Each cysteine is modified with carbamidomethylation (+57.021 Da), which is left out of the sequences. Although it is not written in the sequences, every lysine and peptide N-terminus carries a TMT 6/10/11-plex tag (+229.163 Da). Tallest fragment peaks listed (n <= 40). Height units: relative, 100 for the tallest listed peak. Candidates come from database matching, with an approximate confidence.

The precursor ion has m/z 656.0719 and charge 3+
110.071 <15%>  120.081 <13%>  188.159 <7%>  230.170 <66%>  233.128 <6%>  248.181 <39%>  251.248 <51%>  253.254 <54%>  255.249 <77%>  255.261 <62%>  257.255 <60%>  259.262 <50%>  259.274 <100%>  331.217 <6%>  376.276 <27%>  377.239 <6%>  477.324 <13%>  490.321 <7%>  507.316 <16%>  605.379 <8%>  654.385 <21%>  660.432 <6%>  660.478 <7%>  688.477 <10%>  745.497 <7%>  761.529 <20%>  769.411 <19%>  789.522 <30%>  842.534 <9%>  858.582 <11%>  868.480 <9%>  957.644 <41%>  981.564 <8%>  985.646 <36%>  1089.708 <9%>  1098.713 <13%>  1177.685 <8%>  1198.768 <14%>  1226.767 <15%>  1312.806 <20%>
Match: TKTPVLVDFMK
Confidence in the match: secure
Close rivals: nothing close
Elemental formula: C83[13C]12H159N16[15N]3O22S; Monoisotopic mass: 1965.1941 Da; Backbone bonds with an ion: 9 of 10; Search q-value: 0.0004; Protein match: alpha-L-fucosidase (MGAL_10B060485, A0A8B6HR56); Position in protein: 327-337; Organism: Mytilus galloprovincialis; Order not shown by the fragments: P4-V5
Fragment assignments: 230.170: intact tag; 957.644: a5; 985.646: b5; 789.522: b3; 376.276: y1; 654.385: y3; 761.529: a3; 769.411: y4; 507.316: y2; 120.081: Imm-F; 688.477: b2; 868.480: y5; 981.564: y6; 1177.685: y8; 660.478: a2; 331.217: b1

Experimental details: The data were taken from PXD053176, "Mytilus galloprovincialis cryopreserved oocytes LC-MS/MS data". Species of origin: Mytilus galloprovincialis. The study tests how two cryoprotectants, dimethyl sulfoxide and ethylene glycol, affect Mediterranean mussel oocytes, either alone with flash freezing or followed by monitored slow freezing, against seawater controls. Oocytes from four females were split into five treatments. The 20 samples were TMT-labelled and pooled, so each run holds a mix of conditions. The sample: material: oocytes; multiplexed conditions: seawater control, DMSO 1.5 M, ethylene glycol 1.5 M, each cryoprotectant with flash freezing or monitored slow freezing; fraction: 8. For digestion, trypsin was used. MS used: LTQ Orbitrap Elite.